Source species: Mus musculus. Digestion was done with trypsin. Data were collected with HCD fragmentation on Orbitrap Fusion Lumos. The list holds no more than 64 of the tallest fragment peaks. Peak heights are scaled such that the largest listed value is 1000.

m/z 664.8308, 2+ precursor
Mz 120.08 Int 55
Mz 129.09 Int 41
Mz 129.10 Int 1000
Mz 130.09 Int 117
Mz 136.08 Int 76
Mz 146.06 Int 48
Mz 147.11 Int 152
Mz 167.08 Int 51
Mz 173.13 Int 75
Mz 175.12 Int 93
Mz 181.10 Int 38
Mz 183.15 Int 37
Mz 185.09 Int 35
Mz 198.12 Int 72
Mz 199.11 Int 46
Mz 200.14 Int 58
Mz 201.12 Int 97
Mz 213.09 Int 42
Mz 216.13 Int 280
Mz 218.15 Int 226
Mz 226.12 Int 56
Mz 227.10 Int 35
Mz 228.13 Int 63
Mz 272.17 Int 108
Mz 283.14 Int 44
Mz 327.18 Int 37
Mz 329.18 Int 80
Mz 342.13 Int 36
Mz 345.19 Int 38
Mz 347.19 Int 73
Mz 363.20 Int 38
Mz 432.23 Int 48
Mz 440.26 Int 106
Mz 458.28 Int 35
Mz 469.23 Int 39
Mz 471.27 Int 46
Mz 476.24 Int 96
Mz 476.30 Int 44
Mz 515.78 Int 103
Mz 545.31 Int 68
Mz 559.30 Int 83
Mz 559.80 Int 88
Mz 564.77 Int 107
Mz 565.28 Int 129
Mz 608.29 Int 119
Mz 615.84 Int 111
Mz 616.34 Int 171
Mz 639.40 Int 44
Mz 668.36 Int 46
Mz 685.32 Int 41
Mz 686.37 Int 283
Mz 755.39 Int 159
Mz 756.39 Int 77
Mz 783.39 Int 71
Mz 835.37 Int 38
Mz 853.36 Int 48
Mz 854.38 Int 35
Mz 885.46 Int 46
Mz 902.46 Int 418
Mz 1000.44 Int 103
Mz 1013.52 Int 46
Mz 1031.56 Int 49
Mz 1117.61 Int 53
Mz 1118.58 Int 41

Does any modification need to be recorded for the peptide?
Yes, as follows: phosphorylation on S5.

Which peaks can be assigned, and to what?
147.11 y1, 218.15 y2, 347.19 y3, 476.24 y4, 686.37 y6, 853.36 y7, 1000.44 y8, 564.77 y9²⁺, 608.29 y10²⁺, 201.12 b2, 129.10 y1-H2O, 130.09 y1-NH3, 200.14 y2-H2O, 329.18 y3-H2O, 668.36 y6-H2O, 755.39 y7-H3PO4, 835.37 y7-H2O, 902.46 y8-H3PO4, 515.78 y9-H3PO4²⁺, 559.30 y10-H3PO4²⁺, 458.28 b4-H2O, 545.31 b5-H3PO4, 1013.52 b9-H3PO4, 173.13 a2, 615.84 prec-H3PO4²⁺, 198.12 internal SK-H2O, 216.13 internal SK, 345.19 internal SKF-H2O, 363.20 internal SKF, 469.23 internal PIEE, 120.08 immonium F, 559.80 y10-H3PO4²⁺ 13C, 565.28 y9²⁺ 13C

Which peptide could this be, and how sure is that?
ISKFS[+79.9663]PIEEAK
Confidence in the match: 99%

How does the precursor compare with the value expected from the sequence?
Since the calculated m/z is 664.8285, the error works out to +3.4 ppm.

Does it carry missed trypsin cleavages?
1 found, after K3.

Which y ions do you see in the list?
y1, y2, y3, y4, y6, y7, y8, y9 and y10.